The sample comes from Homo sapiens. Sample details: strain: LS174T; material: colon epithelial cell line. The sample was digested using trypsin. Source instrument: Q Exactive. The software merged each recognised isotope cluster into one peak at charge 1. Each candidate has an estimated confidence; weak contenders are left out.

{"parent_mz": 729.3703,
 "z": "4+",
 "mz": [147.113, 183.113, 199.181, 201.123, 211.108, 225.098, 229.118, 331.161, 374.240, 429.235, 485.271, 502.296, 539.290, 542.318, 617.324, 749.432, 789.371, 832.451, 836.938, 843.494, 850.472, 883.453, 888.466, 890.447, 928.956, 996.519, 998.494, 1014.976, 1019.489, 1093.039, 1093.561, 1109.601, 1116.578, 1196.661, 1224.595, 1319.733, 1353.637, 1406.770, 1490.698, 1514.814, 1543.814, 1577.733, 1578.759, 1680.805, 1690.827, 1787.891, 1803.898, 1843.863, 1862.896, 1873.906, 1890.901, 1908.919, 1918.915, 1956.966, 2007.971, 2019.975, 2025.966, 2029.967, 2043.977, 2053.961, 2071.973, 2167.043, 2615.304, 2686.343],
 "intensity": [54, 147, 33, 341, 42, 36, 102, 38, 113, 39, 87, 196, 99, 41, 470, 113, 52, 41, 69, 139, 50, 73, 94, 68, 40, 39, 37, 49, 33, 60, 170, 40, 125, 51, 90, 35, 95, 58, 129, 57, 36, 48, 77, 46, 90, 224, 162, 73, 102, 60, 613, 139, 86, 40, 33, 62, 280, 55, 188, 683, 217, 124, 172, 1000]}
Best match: EVATRPLTQDLLSHEDCYILDQGGLK (0.99)
PTMs: none; Monoisotopic mass: 2913.4542 Da; Precursor error: -0.7 ppm; Cleavages seen: 16 of 25; Source protein: Villin-1 (VIL1, P09327); Precursor neutral mass: 2913.452 Da
Peaks accounted for:
y1	147.113
a2	201.123
b2-H2O	211.108
SH internal	225.098
b2	229.118
y4	374.240
DLLS internal	429.235
y5-NH3	485.271
y5	502.296
b5-H2O	539.290
y6	617.324
b7-H2O	749.432
y14²⁺	789.371
b15-H2O²⁺	836.938
y8	843.494
b8-H2O	850.472
y18-H2O²⁺	1014.976
b19²⁺	1093.039
b10-H2O	1093.561
y11	1224.595
b12-H2O	1319.733
y12	1353.637
b13-H2O	1406.770
y13	1490.698
b14-H2O	1543.814
y14	1577.733
y15	1690.827
b16-H2O	1787.891
y16	1803.898
b17-H2O	1890.901
b17	1908.919
y17	1918.915
y18-NH3	2029.967
a18	2043.977
b18-H2O	2053.961
b18	2071.973
b19-H2O	2167.043
y23	2615.304
y24	2686.343